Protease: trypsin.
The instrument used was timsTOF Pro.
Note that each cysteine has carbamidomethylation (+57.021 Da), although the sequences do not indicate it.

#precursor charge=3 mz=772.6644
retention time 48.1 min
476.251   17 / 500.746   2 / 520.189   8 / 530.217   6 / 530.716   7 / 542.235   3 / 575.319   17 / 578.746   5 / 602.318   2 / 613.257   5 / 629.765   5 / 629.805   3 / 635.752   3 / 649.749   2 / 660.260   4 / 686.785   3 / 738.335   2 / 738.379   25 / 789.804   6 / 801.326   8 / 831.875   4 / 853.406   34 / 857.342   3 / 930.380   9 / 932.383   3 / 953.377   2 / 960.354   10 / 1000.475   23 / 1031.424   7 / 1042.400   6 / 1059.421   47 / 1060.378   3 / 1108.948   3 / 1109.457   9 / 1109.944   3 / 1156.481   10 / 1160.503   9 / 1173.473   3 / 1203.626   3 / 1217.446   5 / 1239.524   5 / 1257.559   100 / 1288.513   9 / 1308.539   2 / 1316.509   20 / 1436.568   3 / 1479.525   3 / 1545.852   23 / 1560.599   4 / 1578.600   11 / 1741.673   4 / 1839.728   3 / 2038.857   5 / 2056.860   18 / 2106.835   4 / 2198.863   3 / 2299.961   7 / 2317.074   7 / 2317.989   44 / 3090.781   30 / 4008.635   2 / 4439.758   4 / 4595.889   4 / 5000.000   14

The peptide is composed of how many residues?
Peptide length = 19 residues.

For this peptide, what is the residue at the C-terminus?
Residue: lysine (K).

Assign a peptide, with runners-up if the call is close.
VCEQHFEEPCFDYVGNGTK - 0.99

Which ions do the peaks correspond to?
y5+ (476.251), y9++ (500.746), int. PCFD (520.189), b8++ (530.217), b8++ iso1 (530.716), int. EQHF (542.235), y6+ (575.319), b9++ (578.746), b10-H2O++ (649.749), y7+ (738.379), b12++ (789.804), b6+ (801.326), y14++ (831.875), y8+ (853.406), b7+ (930.380), y9+ (1000.475), a8+ (1031.424), b8-NH3+ (1042.400), b8+ (1059.421), y18++ (1108.948), b9+ (1156.481), y10+ (1160.503), y11-H2O+ (1239.524), y11+ (1257.559), a10+ (1288.513), b10+ (1316.509), b12-H2O+ (1560.599), b12+ (1578.600), b13+ (1741.673), y17-H2O+ (2038.857), y17+ (2056.860), y18-H2O+ (2198.863)

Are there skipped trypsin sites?
There are none.

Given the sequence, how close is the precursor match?
+3.9 ppm, based on a calculated m/z of 772.6614.